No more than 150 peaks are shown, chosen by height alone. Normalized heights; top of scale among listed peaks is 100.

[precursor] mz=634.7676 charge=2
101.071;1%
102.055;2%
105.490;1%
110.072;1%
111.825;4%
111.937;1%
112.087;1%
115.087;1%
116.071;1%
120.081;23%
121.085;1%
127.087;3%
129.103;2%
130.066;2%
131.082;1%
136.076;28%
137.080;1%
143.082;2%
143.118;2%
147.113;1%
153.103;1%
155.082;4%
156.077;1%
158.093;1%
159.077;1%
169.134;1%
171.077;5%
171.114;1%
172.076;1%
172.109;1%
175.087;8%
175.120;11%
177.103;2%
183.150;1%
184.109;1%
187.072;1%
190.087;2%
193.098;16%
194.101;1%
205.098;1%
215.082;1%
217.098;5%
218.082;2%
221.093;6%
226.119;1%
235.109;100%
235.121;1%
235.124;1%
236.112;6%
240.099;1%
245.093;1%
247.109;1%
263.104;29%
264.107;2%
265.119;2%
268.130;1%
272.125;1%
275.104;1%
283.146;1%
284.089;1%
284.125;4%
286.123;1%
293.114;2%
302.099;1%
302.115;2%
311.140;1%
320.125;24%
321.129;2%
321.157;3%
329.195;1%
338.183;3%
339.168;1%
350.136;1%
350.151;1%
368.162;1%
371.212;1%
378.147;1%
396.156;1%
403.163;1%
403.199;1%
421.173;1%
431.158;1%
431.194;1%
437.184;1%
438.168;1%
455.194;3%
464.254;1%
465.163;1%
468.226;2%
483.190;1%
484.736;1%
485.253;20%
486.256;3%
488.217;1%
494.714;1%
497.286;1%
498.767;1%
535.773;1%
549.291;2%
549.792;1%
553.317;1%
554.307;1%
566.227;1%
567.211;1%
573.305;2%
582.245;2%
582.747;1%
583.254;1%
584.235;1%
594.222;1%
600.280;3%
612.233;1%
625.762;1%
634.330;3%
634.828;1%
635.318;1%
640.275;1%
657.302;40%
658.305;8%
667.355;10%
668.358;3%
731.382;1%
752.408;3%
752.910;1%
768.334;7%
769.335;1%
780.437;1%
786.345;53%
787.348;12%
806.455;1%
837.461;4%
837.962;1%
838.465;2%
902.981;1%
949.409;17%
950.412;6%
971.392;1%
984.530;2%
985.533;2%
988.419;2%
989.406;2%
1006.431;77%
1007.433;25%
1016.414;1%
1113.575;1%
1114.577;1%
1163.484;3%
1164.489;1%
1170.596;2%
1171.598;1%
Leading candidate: DFGYEGDFYR
Probability: 0.99
Theoretical neutral mass: 1267.5146 Da
Precursor mass error: +4.8 ppm
Intensity explained: 80%
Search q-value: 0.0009
Neutral mass: 1267.521 Da
Specificity: one end was not made by the enzyme
Fragment ions: Imm-E (102.055) | Imm-R-NH3 (112.087) | Imm-F (120.081) | Imm-F iso1 (121.085) | Imm-Y (136.076) | Imm-Y iso1 (137.080) | y1-NH3 (158.093) | internal EG-CO (159.077) | y1 (175.120) | internal FG-CO (177.103) | internal EG (187.072) | internal GY-CO (193.098) | internal GY-CO iso1 (194.101) | internal FG (205.098) | internal GY (221.093) | a2 (235.109) | a2 iso1 (236.112) | b2-H2O (245.093) | b2 (263.104) | b2 iso1 (264.107) | internal YE-CO (265.119) | internal YE-H2O (275.104) | internal FY-CO (283.146) | internal EGD-H2O (284.089) | internal YE (293.114) | internal EGD (302.099) | b3-H2O (302.115) | internal FY (311.140) | b3 (320.125) | b3 iso1 (321.129) | y2-NH3 (321.157) | y2 (338.183) | internal GYE (350.136) | internal FGY (368.162) | a4 (455.194) | internal YEGD (465.163) | y3-NH3 (468.226) | b4 (483.190) | y3 (485.253) | y3 iso1 (486.256) | y8-H2O++ (494.714) | a5 (584.235) | b5-H2O (594.222) | y4 (600.280) | b5 (612.233) | parent-H2O++ (625.762) | y5-NH3 (640.275) | y5 (657.302) | y5 iso1 (658.305) | y6-H2O (768.334) | y6-H2O iso1 (769.335) | y6 (786.345) | y6 iso1 (787.348) | y7 (949.409) | y7 iso1 (950.412) | y8-H2O (988.419) | y8-NH3 (989.406) | y8 (1006.431) | y8 iso1 (1007.433)

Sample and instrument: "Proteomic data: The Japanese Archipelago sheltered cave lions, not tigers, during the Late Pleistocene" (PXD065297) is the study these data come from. Modern bone powder (20 mg) incubated in 50 mM ammonium bicarbonate at 65 °C, BCA-quantified, 20 µg digested overnight with trypsin, C18 StageTip cleanup; nanoLC C18 15 cm column, 77-min gradient, Orbitrap DDA. Experimental condition: organism: Panthera leo; material: bone; setting: modern museum specimen; extract: ammonium bicarbonate extraction, trypsin digestion. Proteins were proteolysed with trypsin. MS2 spectra: HCD, acquired on Orbitrap Exploris 480.